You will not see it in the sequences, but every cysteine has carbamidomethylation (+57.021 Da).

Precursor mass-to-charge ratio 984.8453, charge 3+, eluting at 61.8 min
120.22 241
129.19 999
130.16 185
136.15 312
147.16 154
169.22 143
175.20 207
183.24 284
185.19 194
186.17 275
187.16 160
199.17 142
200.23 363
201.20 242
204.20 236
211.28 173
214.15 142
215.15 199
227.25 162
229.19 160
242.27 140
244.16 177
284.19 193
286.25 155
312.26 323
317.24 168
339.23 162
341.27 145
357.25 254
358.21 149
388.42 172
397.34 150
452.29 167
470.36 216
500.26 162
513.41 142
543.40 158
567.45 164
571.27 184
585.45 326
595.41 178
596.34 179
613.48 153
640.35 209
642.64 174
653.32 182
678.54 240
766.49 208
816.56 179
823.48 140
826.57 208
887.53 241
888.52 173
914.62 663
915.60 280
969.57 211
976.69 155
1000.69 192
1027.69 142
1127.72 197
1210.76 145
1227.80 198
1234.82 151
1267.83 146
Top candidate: AQASTHGIGKFADVACAGPLLAAELDALGK (99%)
Monoisotopic mass: 2951.5175 Da
Precursor mass error: -1.2 ppm
Share of listed intensity explained: 40%
Bond coverage: 16 of 29
Stretches of unproven order: A1-Q2, S4-H6, K10-A12, D13-A17, P19-L20, A23-D26
Labelled peaks:
m/z 147.16: y1
m/z 204.20: y2
m/z 317.24: y3
m/z 388.42: y4
m/z 816.56: y8
m/z 887.53: y9
m/z 1000.69: y10
m/z 1210.76: y12
m/z 1267.83: y13
m/z 200.23: b2
m/z 136.15: b3^2
m/z 596.34: b6
m/z 653.32: b7
m/z 766.49: b8
m/z 823.48: b9
m/z 585.45: b12^2
m/z 129.19: y1-H2O
m/z 186.17: y2-H2O
m/z 183.24: b2-NH3
m/z 341.27: b4-NH3
m/z 120.22: immonium F
m/z 888.52: y9 13C

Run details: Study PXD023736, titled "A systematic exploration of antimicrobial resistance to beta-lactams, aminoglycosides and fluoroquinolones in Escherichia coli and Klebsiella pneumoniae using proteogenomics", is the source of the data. Species of origin: Escherichia coli. Conditions of this sample: material: cell pellet; medium: Mueller-Hinton II broth; time: overnight culture. For digestion, trypsin was used. Fragmentation was carried out by HCD, with Orbitrap Fusion Lumos as the instrument. The fragment scans are low resolution (about ±0.5 m/z).